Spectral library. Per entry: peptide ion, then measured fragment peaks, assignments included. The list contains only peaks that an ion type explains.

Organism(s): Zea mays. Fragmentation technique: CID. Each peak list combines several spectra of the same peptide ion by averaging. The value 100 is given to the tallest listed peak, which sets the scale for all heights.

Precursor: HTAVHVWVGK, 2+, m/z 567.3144
- 239.11 (37) (b2)
- 273.64 (23) (b5 2+)
- 303.20 (34) (y3)
- 407.24 (32) (int(AVHV))
- 409.21 (44) (b4)
- 416.21 (30) (b7 2+)
- 465.75 (34) (b8 2+)
- 489.28 (31) (y4)
- 498.78 (31) (y9 2+)
- 518.27 (20) (a5)
- 528.26 (42) (b5-H2O)
- 546.27 (68) (b5)
- 558.30 (91) (precursor-H2O 2+)
- 617.34 (46) (a6)
- 645.34 (100) (b6)
- 725.40 (49) (y6)
- 831.41 (41) (b7)
- 895.51 (52) (y8)
- 996.55 (81) (y9)
Probability correct: 99%

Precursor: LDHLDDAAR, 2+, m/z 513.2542
- 223.15 (3) (int(HL-CO))
- 225.09 (2) (int(DH-CO))
- 229.12 (2) (b2)
- 251.15 (3) (int(HL))
- 253.09 (8) (int(DH))
- 317.19 (14) (y3)
- 338.18 (3) (a3)
- 344.14 (2) (int(LDD))
- 348.16 (9) (b3-H2O)
- 399.19 (39) (y7 2+)
- 415.18 (3) (int(LDDA))
- 432.21 (21) (y4)
- 447.70 (6) (y8-H2O 2+)
- 451.26 (3) (a4)
- 456.70 (25) (y8 2+)
- 479.25 (4) (b4)
- 504.24 (12) (precursor-H2O 2+)
- 530.21 (3) (y5-NH3)
- 547.24 (70) (y5)
- 594.28 (3) (b5)
- 643.30 (2) (y6-NH3)
- 660.32 (100) (y6)
- 691.29 (2) (b6-H2O)
- 709.30 (6) (b6)
- 780.34 (5) (b7)
- 781.34 (3) (b7 isotope)
- 797.38 (23) (y7)
- 912.41 (11) (y8)
Probability correct: 99%